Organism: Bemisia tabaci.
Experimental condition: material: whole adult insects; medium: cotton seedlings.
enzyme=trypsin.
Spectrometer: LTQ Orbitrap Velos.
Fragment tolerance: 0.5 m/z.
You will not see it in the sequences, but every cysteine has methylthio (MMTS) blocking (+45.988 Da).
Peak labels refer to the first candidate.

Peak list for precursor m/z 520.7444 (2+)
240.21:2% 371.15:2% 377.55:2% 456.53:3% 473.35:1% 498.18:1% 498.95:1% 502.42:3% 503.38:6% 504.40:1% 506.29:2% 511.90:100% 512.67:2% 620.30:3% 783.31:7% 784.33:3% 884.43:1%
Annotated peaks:
y7^2+: 456.53
p-H2O^2+: 511.90
y5: 620.30
y6: 783.31
y6 iso1: 784.33
Best hit: EKYNEMAR, 99%
Mods: none | Error: -1.4 ppm | Backbone bonds with an ion: 3 of 7 | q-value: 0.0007 | Measured neutral mass: 1039.474 Da | Order not fixed by the main ion series: N4-R8